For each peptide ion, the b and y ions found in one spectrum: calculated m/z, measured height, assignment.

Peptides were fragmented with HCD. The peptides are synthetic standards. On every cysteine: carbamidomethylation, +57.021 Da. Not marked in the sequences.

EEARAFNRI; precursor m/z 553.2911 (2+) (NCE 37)
<pre>
> mz:132.102 i:5 ann:y(1)
> mz:259.092 i:23 ann:b(2)
> mz:288.203 i:3 ann:y(2)
> mz:388.730 i:5 ann:y(6)²⁺
> mz:402.246 i:10 ann:y(3)
> mz:424.248 i:100 ann:y(7)²⁺
> mz:486.231 i:10 ann:b(4)
> mz:487.744 i:79 ann:b(8)²⁺
> mz:488.770 i:23 ann:y(8)²⁺
> mz:549.314 i:26 ann:y(4)
> mz:557.268 i:5 ann:b(5)
> mz:620.352 i:54 ann:y(5)
> mz:704.336 i:13 ann:b(6)
> mz:818.379 i:28 ann:b(7)
</pre>

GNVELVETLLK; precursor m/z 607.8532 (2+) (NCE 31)
<pre>
> mz:147.113 i:9 ann:y(1)
> mz:172.072 i:100 ann:b(2)
> mz:260.197 i:13 ann:y(2)
> mz:271.140 i:30 ann:b(3)
> mz:373.281 i:8 ann:y(3)
> mz:400.183 i:11 ann:b(4)
> mz:408.265 i:1 ann:y(7)²⁺
> mz:474.329 i:19 ann:y(4)
> mz:513.267 i:4 ann:b(5)
> mz:603.371 i:30 ann:y(5)
> mz:612.335 i:2 ann:b(6)
> mz:702.440 i:54 ann:y(6)
> mz:815.524 i:68 ann:y(7)
> mz:944.566 i:61 ann:y(8)
> mz:1043.635 i:13 ann:y(9)
</pre>

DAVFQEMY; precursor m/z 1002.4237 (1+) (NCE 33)
<pre>
> mz:182.081 i:21 ann:y(1)
> mz:187.071 i:43 ann:b(2)
> mz:286.140 i:100 ann:b(3)
> mz:313.122 i:13 ann:y(2)
> mz:433.208 i:15 ann:b(4)
> mz:561.267 i:7 ann:b(5)
> mz:570.223 i:5 ann:y(4)
> mz:690.309 i:24 ann:b(6)
</pre>

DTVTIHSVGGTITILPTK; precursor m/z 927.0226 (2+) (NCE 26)
<pre>
> mz:147.113 i:6 ann:y(1)
> mz:345.213 i:100 ann:y(3)
> mz:417.198 i:22 ann:b(4)
> mz:458.297 i:33 ann:y(4)
> mz:662.385 i:44 ann:y(13)²⁺
> mz:667.341 i:28 ann:b(6)
> mz:672.429 i:6 ann:y(6)
> mz:718.927 i:11 ann:y(14)²⁺
> mz:754.373 i:17 ann:b(7)
> mz:769.451 i:17 ann:y(15)²⁺
> mz:853.441 i:11 ann:b(8)
> mz:869.509 i:11 ann:y(17)²⁺
> mz:910.463 i:6 ann:b(9)
> mz:943.582 i:6 ann:y(9)
> mz:1000.604 i:39 ann:y(10)
> mz:1099.672 i:17 ann:y(11)
> mz:1186.704 i:44 ann:y(12)
> mz:1282.664 i:6 ann:b(13)
> mz:1323.763 i:56 ann:y(13)
> mz:1395.748 i:17 ann:b(14)
> mz:1508.832 i:39 ann:b(15)
</pre>

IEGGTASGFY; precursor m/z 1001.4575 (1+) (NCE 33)
<pre>
> mz:182.081 i:32 ann:y(1)
> mz:243.134 i:100 ann:b(2)
> mz:300.155 i:31 ann:b(3)
> mz:329.150 i:89 ann:y(2)
> mz:357.177 i:22 ann:b(4)
> mz:458.225 i:46 ann:b(5)
> mz:473.203 i:40 ann:y(4)
> mz:529.262 i:29 ann:b(6)
> mz:544.240 i:23 ann:y(5)
> mz:616.294 i:20 ann:b(7)
> mz:673.315 i:43 ann:b(8)
> mz:759.331 i:18 ann:y(8)
> mz:820.384 i:19 ann:b(9)
</pre>

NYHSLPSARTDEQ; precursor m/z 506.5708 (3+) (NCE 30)
<pre>
> mz:147.076 i:94 ann:y(1)
> mz:415.172 i:45 ann:b(3)
> mz:452.212 i:30 ann:y(8)²⁺
> mz:502.204 i:45 ann:b(4)
> mz:513.759 i:10 ann:b(9)²⁺
> mz:615.289 i:45 ann:b(5)
> mz:621.797 i:33 ann:b(11)²⁺
> mz:648.295 i:29 ann:y(5)
> mz:686.318 i:100 ann:b(12)²⁺
> mz:719.332 i:17 ann:y(6)
> mz:806.364 i:28 ann:y(7)
> mz:903.417 i:15 ann:y(8)
</pre>